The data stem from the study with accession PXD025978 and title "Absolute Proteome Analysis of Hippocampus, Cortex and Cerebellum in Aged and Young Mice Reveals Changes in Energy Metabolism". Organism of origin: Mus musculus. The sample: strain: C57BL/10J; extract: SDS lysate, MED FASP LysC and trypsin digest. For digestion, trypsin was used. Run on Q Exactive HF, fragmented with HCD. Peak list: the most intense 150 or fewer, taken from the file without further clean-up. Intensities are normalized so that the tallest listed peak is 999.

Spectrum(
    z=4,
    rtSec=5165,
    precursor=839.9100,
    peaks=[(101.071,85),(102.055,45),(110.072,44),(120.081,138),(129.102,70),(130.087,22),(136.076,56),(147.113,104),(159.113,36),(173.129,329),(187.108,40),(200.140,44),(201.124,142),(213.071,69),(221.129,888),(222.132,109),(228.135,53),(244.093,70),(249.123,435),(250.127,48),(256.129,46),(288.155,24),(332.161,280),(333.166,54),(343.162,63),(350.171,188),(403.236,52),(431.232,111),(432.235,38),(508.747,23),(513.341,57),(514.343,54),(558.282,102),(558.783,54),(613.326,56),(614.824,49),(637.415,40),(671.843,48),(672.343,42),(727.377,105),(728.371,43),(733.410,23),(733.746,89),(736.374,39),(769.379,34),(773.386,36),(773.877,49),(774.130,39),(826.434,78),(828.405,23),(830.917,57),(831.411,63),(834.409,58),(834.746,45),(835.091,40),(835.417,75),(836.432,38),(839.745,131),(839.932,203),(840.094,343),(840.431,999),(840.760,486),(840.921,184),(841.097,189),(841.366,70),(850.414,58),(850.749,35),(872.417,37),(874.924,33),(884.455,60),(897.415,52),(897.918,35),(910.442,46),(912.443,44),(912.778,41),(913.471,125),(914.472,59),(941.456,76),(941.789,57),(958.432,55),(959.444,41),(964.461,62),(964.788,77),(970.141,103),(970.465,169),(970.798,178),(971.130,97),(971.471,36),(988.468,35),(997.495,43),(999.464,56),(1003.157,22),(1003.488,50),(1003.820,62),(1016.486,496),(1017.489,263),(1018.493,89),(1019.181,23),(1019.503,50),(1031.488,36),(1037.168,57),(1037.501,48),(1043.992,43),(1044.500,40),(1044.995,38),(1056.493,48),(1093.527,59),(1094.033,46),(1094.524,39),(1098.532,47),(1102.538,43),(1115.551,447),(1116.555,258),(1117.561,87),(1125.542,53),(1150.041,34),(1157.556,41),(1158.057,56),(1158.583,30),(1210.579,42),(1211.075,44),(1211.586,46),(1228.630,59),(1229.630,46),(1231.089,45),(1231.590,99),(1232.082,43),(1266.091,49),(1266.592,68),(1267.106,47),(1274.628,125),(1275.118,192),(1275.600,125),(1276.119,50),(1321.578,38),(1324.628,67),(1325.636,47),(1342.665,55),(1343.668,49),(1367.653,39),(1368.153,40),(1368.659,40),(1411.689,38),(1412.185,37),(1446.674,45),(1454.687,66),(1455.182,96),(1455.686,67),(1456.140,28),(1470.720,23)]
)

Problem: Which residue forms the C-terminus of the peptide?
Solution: Lysine (K).

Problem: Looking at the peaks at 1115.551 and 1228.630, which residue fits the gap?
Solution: A gap of 113.079 fits leucine or isoleucine (L/I), residue mass 113.084.

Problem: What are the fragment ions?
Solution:
147.11 y1 +K
613.33 y5
727.38 y6 +N
826.43 y7 +V
913.47 y8 +S
1016.49 y9 +C
508.75 y9++
1115.55 y10 +V
558.28 y10++
1228.63 y11 +I
614.82 y11++
1342.67 y12 +N
671.84 y12++
1470.72 y14 +GA
1043.99 y19++
1093.53 y20++ +V
1157.56 y21++ +Q
1231.09 y22++ +F
1274.63 y23++ +S
1367.65 y25++ +SV
1454.69 y27++ +SS
970.14 y27+++
1003.16 y28+++ +V
249.12 b2 +TF
350.17 b3 +T
1266.09 b24++
129.10 y1-H2O
130.09 y1-NH3
999.46 y9-NH3
1098.53 y10-NH3
332.16 b3-H2O
431.23 b4-H2O
1056.49 b20-NH3++
221.13 a2
835.42 precursor-H2O++++
159.11 VS-CO internal
173.13 TV-CO internal
187.11 VS internal
200.14 QV-CO internal
201.12 TV internal
228.14 QV internal
244.09 DGA internal
288.16 TVS internal
101.07 Q immonium
102.06 E immonium
110.07 H immonium
120.08 F immonium
222.13 a2 M+1
250.13 b2 M+1
333.17 b3-H2O M+1
432.24 b4-H2O M+1
558.78 y10++ M+1
672.34 y12++ M+1
914.47 y8 M+1
1003.49 y28+++ M+1
1003.82 y28+++ M+2
1017.49 y9 M+1
1018.49 y9 M+2
1019.50 y9 M+3
1044.50 y19++ M+1
1045.00 y19++ M+2
1094.03 y20++ M+1
1116.56 y10 M+1
1117.56 y10 M+2
1158.06 y21++ M+1
1229.63 y11 M+1
1231.59 y22++ M+1
1232.08 y22++ M+2
1266.59 b24++ M+1
1343.67 y12 M+1
1368.15 y25++ M+1
1368.66 y25++ M+2
1455.18 y27++ M+1
1455.69 y27++ M+2

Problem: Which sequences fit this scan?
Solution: TFTVSSSVSFQVTREDDGANIVCSVNHESLK
Confidence in the match: 99%
Not ruled out: -

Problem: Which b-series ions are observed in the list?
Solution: b2, b3 and b24.

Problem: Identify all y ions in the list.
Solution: y1, y5, y6, y7, y8, y9, y10, y11, y12, y14, y19, y20, y21, y22, y23, y25, y27 and y28.

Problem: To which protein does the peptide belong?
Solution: Cell adhesion molecule 3 (Cadm3, Q99N28), residues 185 to 215.